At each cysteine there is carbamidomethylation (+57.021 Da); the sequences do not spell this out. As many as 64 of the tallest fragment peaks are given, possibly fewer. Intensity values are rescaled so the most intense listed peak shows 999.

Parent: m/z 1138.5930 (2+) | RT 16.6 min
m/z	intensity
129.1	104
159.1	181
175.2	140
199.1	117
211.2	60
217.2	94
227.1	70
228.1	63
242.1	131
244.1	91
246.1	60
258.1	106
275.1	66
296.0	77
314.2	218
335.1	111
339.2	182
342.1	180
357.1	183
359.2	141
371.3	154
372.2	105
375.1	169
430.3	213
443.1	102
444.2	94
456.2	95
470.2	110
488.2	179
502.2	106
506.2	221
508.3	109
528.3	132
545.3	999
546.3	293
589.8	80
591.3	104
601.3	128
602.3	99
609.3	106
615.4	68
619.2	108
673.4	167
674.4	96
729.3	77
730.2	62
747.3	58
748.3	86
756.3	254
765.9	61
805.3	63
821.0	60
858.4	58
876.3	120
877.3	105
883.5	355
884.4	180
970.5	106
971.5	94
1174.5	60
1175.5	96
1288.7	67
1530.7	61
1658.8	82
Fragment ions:
175.2 → y1
335.1 → y2
545.3 → y4
673.4 → y5
883.5 → y7
970.5 → y8
765.9 → y13 2+
159.1 → b2
246.1 → b3
375.1 → b4
506.2 → b5
619.2 → b6
747.3 → b7
876.3 → b8
430.3 → y3-H2O
528.3 → y4-NH3
357.1 → b4-H2O
488.2 → b5-H2O
601.3 → b6-H2O
729.3 → b7-H2O
858.4 → b8-H2O
1288.7 → b12-H2O
591.3 → a6
546.3 → y4 isotope
674.4 → y5 isotope
884.4 → y7 isotope
Best candidate: TGSEMLQELLGFSPLKPLCR (very strong, 99%)
Molecular formula: C100H166N26O30S2
Precursor neutral mass: 2275.171 Da

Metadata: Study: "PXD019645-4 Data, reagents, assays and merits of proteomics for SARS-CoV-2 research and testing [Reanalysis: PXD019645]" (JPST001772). The proteins underwent trypsin digestion. Acquisition was done on Orbitrap Fusion Lumos. Fragment m/z values are accurate only to about 0.5.